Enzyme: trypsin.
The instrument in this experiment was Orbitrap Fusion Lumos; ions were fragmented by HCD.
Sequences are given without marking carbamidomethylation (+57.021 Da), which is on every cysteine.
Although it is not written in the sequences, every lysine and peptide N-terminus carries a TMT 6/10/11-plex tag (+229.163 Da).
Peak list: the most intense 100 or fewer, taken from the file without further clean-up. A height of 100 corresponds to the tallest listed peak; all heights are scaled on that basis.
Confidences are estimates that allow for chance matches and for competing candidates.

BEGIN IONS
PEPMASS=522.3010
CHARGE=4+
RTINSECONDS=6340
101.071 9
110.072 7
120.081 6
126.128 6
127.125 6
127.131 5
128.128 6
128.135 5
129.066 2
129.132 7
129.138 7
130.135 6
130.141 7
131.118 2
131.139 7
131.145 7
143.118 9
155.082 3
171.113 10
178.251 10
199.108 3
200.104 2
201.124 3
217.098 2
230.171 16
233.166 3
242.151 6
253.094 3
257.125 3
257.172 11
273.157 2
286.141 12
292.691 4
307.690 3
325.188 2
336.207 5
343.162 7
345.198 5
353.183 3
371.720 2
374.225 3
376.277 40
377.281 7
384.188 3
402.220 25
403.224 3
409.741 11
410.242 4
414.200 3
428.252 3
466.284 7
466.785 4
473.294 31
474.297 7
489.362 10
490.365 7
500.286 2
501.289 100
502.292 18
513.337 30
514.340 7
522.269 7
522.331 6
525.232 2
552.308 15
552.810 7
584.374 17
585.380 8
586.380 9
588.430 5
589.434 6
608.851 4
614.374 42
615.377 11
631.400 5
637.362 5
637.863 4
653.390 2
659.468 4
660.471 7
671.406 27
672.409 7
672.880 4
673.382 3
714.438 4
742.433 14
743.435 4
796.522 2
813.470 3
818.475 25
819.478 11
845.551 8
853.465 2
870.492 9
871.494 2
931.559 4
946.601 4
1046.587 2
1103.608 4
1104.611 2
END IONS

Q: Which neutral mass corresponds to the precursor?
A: Computed: 2085.175 Da. Method: (m/z − 1.00728) × 4.

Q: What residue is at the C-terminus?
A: Lysine, written K.

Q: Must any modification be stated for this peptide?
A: None.

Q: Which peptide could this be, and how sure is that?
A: DGVLQAGLGDIFSAHK 99%

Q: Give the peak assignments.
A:
- imm. Q, 101.071
- imm. H, 110.072
- imm. F, 120.081
- reporter, 126.128
- reporter, 127.125
- reporter, 127.131
- reporter, 128.128
- reporter, 128.135
- int AG, 129.066
- reporter, 129.132
- reporter, 129.138
- reporter, 130.135
- reporter, 130.141
- reporter, 131.139
- reporter, 131.145
- int GL-CO, 143.118
- int GL, 171.113
- int QA, 200.104
- tag ion, 230.171
- int LQ, 242.151
- int QAG, 257.125
- y2²⁺, 257.172
- int LGD, 286.141
- y3²⁺, 292.691
- y4²⁺, 336.207
- int GLGD, 343.162
- b1, 345.198
- a2, 374.225
- y1, 376.277
- y1+i, 377.281
- b2, 402.220
- b2+i, 403.224
- y5²⁺, 409.741
- y5²⁺+i, 410.242
- y6²⁺, 466.284
- y6²⁺+i, 466.785
- a3, 473.294
- a3+i, 474.297
- b3, 501.289
- b3+i, 502.292
- y2, 513.337
- y2+i, 514.340
- y8²⁺, 552.308
- y8²⁺+i, 552.810
- y3, 584.374
- y3+i, 585.380
- a4, 586.380
- y9²⁺, 608.851
- b4, 614.374
- b4+i, 615.377
- y10²⁺, 637.362
- y10²⁺+i, 637.863
- y4-H2O, 653.390
- y4, 671.406
- y4+i, 672.409
- y11²⁺, 672.880
- y11²⁺+i, 673.382
- a5, 714.438
- b5, 742.433
- b5+i, 743.435
- b6, 813.470
- y5, 818.475
- y5+i, 819.478
- b7-NH3, 853.465
- b7, 870.492
- b7+i, 871.494
- y6, 931.559
- y7, 1046.587
- y8, 1103.608
- y8+i, 1104.611

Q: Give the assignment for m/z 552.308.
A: m/z 552.308: y8²⁺, the last 8 residues (GDIFSAHK), charge 2+.

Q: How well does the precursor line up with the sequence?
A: Theory gives m/z 522.2979; the error is then +6.0 ppm.